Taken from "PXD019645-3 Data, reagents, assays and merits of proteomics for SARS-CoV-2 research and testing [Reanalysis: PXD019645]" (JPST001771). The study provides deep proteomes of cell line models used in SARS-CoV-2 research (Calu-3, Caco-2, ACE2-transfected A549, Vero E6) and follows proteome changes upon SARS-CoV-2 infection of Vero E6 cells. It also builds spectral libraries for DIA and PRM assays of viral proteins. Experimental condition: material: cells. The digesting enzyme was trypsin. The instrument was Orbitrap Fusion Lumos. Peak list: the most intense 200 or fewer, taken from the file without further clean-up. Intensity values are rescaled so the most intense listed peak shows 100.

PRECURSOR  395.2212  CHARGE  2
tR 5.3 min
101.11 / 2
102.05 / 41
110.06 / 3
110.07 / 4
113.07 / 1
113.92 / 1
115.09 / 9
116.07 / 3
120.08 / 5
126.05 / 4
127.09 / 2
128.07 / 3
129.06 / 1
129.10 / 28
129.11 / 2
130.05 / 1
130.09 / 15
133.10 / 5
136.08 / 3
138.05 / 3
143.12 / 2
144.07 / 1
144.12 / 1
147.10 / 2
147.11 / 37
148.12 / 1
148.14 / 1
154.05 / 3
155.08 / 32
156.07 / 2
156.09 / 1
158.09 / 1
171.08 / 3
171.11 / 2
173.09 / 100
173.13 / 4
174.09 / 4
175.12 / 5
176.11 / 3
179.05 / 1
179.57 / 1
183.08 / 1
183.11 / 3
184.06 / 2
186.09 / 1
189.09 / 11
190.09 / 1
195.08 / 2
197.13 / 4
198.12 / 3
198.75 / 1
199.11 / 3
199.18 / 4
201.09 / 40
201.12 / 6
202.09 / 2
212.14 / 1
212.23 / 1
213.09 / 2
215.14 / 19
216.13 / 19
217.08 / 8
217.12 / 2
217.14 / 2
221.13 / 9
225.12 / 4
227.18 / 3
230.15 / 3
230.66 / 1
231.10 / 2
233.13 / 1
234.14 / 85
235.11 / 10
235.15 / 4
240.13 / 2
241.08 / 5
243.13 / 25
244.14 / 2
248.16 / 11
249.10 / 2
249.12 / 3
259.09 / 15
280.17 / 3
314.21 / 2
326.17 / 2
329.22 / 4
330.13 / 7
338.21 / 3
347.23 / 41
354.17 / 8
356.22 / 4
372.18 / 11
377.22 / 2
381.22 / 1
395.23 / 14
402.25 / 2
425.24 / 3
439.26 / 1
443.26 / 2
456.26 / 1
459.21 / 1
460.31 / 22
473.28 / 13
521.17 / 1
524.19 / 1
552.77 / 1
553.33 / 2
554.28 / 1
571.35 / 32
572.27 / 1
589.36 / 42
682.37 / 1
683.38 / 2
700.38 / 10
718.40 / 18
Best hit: AEELLSK
Estimated probability: 80%
Other possibilities: AEEILSK (confidence 20%)
These differ only by I and L, which have the same mass.
Measured neutral mass: 788.428 Da
Peak assignments (top candidate):
mz,ion
173.09,a2
234.14,y2
589.36,y5
102.05,E immonium
347.23,y3
201.09,b2
147.11,y1
571.35,y5-18
129.10,y1-18
243.13,internal EL
460.31,y4
215.14,internal EL-28
216.13,y2-18
718.40,y6
130.09,y1-17
259.09,internal EE
372.18,internal EEL
700.38,y6-18
354.17,internal EEL-18
330.13,b3
241.08,internal EE-18
225.12,internal EL-18
199.18,internal LL-28
174.09,a2 iso1
235.15,y2 iso1
356.22,internal ELL
329.22,y3-18
338.21,internal ELL-18
227.18,internal LL
244.14,internal EL iso1
314.21,internal LLS
101.11,K immonium
231.10,internal EE-28
217.14,y2-18 iso1
202.09,b2 iso1
217.12,y2-17
148.12,y1 iso1
230.66,y4^2
183.08,b2-18